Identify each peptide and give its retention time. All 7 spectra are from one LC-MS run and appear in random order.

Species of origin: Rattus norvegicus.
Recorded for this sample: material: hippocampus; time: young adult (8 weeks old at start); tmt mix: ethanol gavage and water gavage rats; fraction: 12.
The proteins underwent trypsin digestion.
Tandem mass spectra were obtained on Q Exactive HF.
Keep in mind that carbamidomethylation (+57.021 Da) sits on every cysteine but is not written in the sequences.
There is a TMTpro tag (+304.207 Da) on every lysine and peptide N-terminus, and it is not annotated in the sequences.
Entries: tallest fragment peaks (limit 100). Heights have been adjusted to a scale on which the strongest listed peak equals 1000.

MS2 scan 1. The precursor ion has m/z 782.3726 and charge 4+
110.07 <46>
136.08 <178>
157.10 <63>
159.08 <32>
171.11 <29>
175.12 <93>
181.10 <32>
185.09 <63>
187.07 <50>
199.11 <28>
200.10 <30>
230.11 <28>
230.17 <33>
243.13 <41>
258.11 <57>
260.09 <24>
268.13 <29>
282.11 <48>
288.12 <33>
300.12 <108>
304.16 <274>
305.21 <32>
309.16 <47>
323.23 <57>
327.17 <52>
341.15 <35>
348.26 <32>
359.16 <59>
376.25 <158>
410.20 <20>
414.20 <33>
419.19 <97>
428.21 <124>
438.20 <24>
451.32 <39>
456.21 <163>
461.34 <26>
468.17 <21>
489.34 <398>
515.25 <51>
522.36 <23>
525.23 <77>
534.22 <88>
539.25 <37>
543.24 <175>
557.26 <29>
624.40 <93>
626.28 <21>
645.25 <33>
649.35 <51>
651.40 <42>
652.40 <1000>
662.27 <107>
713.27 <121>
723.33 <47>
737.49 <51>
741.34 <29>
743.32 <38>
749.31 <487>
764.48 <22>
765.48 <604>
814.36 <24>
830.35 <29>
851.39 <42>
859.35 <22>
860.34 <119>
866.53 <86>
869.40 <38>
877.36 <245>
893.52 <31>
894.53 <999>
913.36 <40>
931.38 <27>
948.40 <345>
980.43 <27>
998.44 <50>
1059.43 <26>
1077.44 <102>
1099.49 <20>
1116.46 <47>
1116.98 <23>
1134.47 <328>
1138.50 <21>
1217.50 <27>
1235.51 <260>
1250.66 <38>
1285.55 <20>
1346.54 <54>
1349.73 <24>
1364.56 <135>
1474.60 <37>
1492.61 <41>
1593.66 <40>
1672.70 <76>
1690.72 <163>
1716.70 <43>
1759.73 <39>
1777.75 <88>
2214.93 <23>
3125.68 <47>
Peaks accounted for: Y immonium at 136.08, int(GV) at 157.10, int(TG) at 159.08, int(PT-CO) at 171.11, y1 at 175.12, int(PT-H2O) at 181.10, int(PS) at 185.09, int(GE) at 187.07, int(PT) at 199.11, int(AQ) at 200.10, int(TQ) at 230.11, int(LE) at 243.13, int(QE) at 258.11, int(SDG) at 260.09, int(PSD-H2O) at 282.11, int(ETG) at 288.12, int(PSD) at 300.12, y2 at 304.16, intact tag at 305.21, int(PTQ-H2O) at 309.16, int(PTQ) at 327.17, int(TQE-H2O) at 341.15, a1 at 348.26, int(TQE) at 359.16, b1 at 376.25, int(SPTQ) at 414.20, y3 at 419.19, int(PTQE) at 456.21, a2 at 461.34, b2 at 489.34, y4 at 534.22, int(PSDGVS) at 543.24, int(PTQET) at 557.26, a3 at 624.40, y5-NH3 at 645.25, b3 at 652.40, y5 at 662.27, a4 at 737.49, y6 at 749.31, b4 at 765.48, y7-H2O at 859.35, y7-NH3 at 860.34, a5 at 866.53, y7 at 877.36, b5 at 894.53, y8-NH3 at 931.38, y8 at 948.40, y9-H2O at 1059.43, y9 at 1077.44, y10-H2O at 1116.46, y21^2 at 1116.98, y10 at 1134.47, y11-H2O at 1217.50, y11 at 1235.51, b9 at 1250.66, y12-H2O at 1346.54, b10 at 1349.73, y12 at 1364.56, y13-H2O at 1474.60, y13 at 1492.61, y14 at 1593.66, y15-H2O at 1672.70, y15 at 1690.72, y16-H2O at 1759.73, y16 at 1777.75, y21-H2O at 2214.93
Matches: {"ALYLEPSDGVSPTQETGEAQSQDDER": 0.99}
Recorded at 70.3 min

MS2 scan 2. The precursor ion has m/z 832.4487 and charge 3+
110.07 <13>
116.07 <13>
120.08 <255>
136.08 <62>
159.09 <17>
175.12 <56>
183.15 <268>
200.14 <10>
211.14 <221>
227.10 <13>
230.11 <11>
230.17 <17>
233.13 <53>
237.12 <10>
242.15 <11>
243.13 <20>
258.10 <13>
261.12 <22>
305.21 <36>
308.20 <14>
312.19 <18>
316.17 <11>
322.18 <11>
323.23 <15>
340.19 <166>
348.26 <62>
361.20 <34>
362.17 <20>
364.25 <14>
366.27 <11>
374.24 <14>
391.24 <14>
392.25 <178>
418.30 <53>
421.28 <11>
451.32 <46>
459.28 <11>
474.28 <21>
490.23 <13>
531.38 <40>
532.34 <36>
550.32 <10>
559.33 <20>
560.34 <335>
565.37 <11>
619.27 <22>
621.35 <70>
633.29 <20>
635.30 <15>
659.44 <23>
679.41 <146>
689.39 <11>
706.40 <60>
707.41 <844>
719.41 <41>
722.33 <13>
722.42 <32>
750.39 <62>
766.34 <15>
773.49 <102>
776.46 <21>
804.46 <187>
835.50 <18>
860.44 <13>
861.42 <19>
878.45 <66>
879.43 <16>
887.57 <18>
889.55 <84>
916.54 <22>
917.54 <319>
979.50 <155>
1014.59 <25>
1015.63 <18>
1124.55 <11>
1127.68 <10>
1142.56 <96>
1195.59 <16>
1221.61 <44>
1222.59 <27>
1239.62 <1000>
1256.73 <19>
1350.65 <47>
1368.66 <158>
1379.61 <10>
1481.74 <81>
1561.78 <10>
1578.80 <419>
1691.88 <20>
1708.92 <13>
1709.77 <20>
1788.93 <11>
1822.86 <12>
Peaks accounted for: F immonium at 120.08, Y immonium at 136.08, W immonium at 159.09, y1 at 175.12, int(PL-CO) at 183.15, int(PL) at 211.14, int(EP) at 227.10, int(TQ) at 230.11, int(PY-CO) at 233.13, int(LE) at 243.13, int(PY) at 261.12, intact tag at 305.21, int(PLP) at 308.20, int(PAF) at 316.17, int(PLE-H2O) at 322.18, int(PLE) at 340.19, y2 at 361.20, int(PYT) at 362.17, a1 at 364.25, b1 at 392.25, int(PLPL) at 421.28, y3 at 474.28, int(PYTQ) at 490.23, a3 at 532.34, int(PLPLE) at 550.32, b3 at 560.34, int(PYTQE) at 619.27, y4 at 621.35, a4 at 679.41, b4-H2O at 689.39, b4 at 707.41, y5 at 750.39, int(PYTQEF) at 766.34, a5 at 776.46, b5 at 804.46, y6-H2O at 860.44, y6-NH3 at 861.42, y6 at 878.45, a6 at 889.55, b6 at 917.54, y7 at 979.50, b7 at 1014.59, y8-H2O at 1124.55, b8 at 1127.68, y8 at 1142.56, y9-H2O at 1221.61, y9-NH3 at 1222.59, y9 at 1239.62, b9 at 1256.73, y10-H2O at 1350.65, y10 at 1368.66, y11 at 1481.74, y12-NH3 at 1561.78, y12 at 1578.80, y13 at 1691.88, y14 at 1788.93
Matches: {"SPAFPLPLEPYTQEFLWR": 0.99}
Recorded at 104.0 min

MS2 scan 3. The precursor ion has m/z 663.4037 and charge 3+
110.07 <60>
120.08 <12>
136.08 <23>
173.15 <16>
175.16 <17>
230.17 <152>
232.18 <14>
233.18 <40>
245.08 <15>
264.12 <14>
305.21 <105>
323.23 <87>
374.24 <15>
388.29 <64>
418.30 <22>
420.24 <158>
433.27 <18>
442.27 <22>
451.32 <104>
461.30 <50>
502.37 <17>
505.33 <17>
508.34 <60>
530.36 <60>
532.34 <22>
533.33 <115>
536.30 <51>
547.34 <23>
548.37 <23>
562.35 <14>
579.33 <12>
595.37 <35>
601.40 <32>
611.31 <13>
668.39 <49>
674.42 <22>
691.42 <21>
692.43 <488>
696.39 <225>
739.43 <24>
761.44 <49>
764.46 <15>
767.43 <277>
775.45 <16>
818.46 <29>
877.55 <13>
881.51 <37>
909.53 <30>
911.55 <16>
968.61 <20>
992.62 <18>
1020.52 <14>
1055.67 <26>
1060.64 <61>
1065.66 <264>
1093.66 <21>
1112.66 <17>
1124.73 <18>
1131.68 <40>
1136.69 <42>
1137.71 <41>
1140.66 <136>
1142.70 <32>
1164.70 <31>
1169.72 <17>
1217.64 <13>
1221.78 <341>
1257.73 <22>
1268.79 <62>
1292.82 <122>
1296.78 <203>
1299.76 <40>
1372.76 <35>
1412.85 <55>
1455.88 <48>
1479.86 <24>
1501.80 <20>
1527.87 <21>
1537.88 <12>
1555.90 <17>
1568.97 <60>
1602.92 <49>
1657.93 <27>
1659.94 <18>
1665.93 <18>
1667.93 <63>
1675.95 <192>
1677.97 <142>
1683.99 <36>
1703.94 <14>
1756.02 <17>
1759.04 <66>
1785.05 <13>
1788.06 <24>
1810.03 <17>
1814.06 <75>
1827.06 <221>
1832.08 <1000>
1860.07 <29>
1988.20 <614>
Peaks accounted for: Y immonium at 136.08, intact tag at 305.21, b1 at 420.24, y1 at 451.32, a2 at 505.33, y2 at 508.34, b2 at 533.33, y3 at 595.37, int(APK) at 601.40, a3 at 668.39, y4-H2O at 674.42, y4 at 692.43, b3 at 696.39, a4 at 739.43, int(YAPK) at 764.46, b4 at 767.43, y5 at 1124.73, y6 at 1221.78, a6 at 1268.79, y7 at 1292.82, b6 at 1296.78, y8 at 1455.88, b9 at 1537.88, y9 at 1568.97, precursor at 1988.20
Matches: {"DLYAPKPSGK": 0.99}
Recorded at 51.6 min

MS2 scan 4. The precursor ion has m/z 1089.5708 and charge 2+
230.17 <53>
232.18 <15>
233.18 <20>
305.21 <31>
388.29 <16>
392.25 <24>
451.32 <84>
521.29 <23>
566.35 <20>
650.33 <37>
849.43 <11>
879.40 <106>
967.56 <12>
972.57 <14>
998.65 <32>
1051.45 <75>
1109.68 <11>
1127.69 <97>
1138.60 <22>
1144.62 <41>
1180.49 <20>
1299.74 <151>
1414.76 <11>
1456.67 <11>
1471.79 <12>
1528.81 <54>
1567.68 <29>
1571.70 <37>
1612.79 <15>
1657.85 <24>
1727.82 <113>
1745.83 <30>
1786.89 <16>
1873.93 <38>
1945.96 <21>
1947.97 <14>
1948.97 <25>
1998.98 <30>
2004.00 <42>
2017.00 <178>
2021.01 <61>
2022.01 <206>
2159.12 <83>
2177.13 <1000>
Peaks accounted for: intact tag at 305.21, b1 at 392.25, y1 at 451.32, b2 at 521.29, y2 at 566.35, b3 at 650.33, b6 at 879.40, y3 at 998.65, b8 at 1051.45, y4-H2O at 1109.68, y4 at 1127.69, b9 at 1180.49, y6 at 1299.74, y7 at 1414.76, y8 at 1471.79, y9 at 1528.81, b10 at 1612.79, y10 at 1657.85, b11 at 1727.82, y11 at 1786.89
Matches: {"SEEGGDGDEKDK": 0.99}
Recorded at 32.0 min

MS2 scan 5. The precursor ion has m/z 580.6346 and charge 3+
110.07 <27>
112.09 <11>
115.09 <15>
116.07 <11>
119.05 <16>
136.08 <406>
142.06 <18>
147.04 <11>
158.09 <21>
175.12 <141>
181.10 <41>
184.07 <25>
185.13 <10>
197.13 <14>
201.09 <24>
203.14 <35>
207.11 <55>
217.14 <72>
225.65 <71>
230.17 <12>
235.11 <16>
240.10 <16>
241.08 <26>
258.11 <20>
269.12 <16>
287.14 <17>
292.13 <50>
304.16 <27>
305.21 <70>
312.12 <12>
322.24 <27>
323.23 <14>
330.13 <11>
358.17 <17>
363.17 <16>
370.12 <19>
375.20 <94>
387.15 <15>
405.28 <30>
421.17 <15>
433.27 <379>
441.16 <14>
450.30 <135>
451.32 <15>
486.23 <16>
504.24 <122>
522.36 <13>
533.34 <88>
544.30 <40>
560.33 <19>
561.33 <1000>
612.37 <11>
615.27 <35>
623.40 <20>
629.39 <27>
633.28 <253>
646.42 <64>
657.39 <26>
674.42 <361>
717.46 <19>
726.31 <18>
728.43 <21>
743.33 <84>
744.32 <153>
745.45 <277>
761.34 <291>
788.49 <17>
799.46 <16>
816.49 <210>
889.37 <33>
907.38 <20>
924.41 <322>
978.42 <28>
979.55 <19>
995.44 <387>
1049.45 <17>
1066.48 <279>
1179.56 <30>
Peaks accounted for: R-NH3 immonium at 112.09, Y immonium at 136.08, y1-NH3 at 158.09, y1 at 175.12, int(LA) at 185.13, int(EA) at 201.09, int(AY-CO) at 207.11, int(AY) at 235.11, int(QE-H2O) at 240.10, int(QE) at 258.11, y2-NH3 at 287.14, int(YQ) at 292.13, y2 at 304.16, intact tag at 305.21, int(EEA-H2O) at 312.12, int(EEA) at 330.13, y3-NH3 at 358.17, int(AYQ) at 363.17, y3 at 375.20, int(QEE) at 387.15, a1 at 405.28, int(YQE) at 421.17, b1 at 433.27, y4-H2O at 486.23, y4 at 504.24, a2 at 533.34, b2-NH3 at 544.30, b2 at 561.33, y5-H2O at 615.27, y5 at 633.28, a3 at 646.42, b3-NH3 at 657.39, b3 at 674.42, a4 at 717.46, b4-NH3 at 728.43, y6-H2O at 743.33, y6-NH3 at 744.32, b4 at 745.45, y6 at 761.34, a5 at 788.49, b5-NH3 at 799.46, b5 at 816.49, y7-NH3 at 907.38, y7 at 924.41, y8-NH3 at 978.42, b6 at 979.55, y8 at 995.44, y9-NH3 at 1049.45, y9 at 1066.48, y10 at 1179.56
Matches: {"QQLAAYQEEAER": 0.99}
Recorded at 47.2 min

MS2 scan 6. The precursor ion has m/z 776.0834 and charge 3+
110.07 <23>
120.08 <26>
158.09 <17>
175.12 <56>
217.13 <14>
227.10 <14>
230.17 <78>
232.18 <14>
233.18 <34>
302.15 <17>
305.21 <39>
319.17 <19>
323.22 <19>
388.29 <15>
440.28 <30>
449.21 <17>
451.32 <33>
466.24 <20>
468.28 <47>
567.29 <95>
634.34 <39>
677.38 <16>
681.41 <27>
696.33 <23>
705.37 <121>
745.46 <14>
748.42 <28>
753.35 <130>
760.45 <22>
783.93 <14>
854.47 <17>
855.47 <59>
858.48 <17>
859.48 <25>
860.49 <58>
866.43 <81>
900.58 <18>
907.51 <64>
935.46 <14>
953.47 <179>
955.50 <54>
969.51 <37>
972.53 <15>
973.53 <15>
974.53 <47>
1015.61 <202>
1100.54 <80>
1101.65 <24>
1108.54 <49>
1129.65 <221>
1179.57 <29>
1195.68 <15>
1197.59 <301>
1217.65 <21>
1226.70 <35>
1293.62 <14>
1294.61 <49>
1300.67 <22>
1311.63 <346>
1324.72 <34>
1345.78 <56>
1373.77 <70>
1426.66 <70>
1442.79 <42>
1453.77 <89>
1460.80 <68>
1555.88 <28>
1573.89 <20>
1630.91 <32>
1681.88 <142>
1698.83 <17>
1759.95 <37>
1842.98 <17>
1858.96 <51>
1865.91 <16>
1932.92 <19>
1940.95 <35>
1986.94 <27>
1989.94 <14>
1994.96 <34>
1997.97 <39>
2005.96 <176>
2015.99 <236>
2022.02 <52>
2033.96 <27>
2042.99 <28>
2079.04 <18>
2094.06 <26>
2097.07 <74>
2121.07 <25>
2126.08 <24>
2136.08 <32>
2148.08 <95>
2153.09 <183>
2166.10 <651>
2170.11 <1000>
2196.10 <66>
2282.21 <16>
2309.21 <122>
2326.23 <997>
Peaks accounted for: F immonium at 120.08, y1-NH3 at 158.09, y1 at 175.12, y3-NH3 at 302.15, intact tag at 305.21, y3 at 319.17, a1 at 440.28, y4-NH3 at 449.21, y4 at 466.24, b1 at 468.28, y5 at 567.29, y6 at 696.33, y7 at 753.35, y8 at 866.43, b2 at 900.58, y9-H2O at 935.46, y9 at 953.47, b3 at 1015.61, y10 at 1100.54, a4 at 1101.65, b4 at 1129.65, y11-H2O at 1179.57, y11 at 1197.59, b5 at 1226.70, y12-H2O at 1293.62, y12-NH3 at 1294.61, y12 at 1311.63, a6 at 1345.78, b6 at 1373.77, y13 at 1426.66, b7-H2O at 1442.79, b7 at 1460.80, b8-H2O at 1555.88, b8 at 1573.89, b9 at 1630.91, b10 at 1759.95, b11-H2O at 1842.98, y14 at 1858.96, precursor at 2326.23
Matches: {"YKDNPFSLGETFGSR": 0.99}
Recorded at 73.6 min

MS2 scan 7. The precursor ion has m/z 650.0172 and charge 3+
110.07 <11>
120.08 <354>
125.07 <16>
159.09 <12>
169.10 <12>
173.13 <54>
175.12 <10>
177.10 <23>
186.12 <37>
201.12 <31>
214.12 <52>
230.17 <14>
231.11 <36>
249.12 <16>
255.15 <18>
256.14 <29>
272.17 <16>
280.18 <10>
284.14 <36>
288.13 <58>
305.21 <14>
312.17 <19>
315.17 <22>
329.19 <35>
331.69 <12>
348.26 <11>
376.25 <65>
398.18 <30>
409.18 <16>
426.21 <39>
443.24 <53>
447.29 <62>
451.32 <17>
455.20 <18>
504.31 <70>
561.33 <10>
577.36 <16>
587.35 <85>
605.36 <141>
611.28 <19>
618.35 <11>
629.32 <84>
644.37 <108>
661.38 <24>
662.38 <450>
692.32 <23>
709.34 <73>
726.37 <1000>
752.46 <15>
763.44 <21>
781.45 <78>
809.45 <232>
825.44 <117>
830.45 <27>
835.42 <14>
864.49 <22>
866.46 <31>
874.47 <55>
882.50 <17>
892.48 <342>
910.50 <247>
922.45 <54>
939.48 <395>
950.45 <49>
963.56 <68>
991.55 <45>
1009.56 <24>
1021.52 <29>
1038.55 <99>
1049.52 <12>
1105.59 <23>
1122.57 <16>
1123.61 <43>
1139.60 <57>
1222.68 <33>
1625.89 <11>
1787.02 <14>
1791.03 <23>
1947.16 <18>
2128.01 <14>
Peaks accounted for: F immonium at 120.08, W immonium at 159.09, int(TV-CO) at 173.13, y1 at 175.12, int(VN-CO) at 186.12, int(TV) at 201.12, int(VN) at 214.12, int(FT-H2O) at 231.11, int(FT) at 249.12, y2-NH3 at 255.15, int(PW-CO) at 256.14, y2 at 272.17, int(PW) at 284.14, intact tag at 305.21, y3-NH3 at 312.17, int(TVN) at 315.17, y3 at 329.19, a1 at 348.26, b1 at 376.25, int(PWN) at 398.18, y4-NH3 at 426.21, y4 at 443.24, b2 at 447.29, int(PWNG) at 455.20, b3 at 504.31, a4 at 577.36, b4-H2O at 587.35, b4 at 605.36, y5 at 629.32, b5-H2O at 644.37, b5 at 662.38, y6-NH3 at 709.34, y6 at 726.37, a6 at 781.45, b6 at 809.45, y7 at 825.44, a7 at 882.50, b7-H2O at 892.48, b7 at 910.50, y8-NH3 at 922.45, y8 at 939.48, b8-H2O at 991.55, b8 at 1009.56, y9-NH3 at 1021.52, y9 at 1038.55, b9-H2O at 1105.59, y10-NH3 at 1122.57, b9 at 1123.61, y10 at 1139.60, b10 at 1222.68
Matches: {"AAGTGFTVNVPWNGPR": 0.99}
Recorded at 79.8 min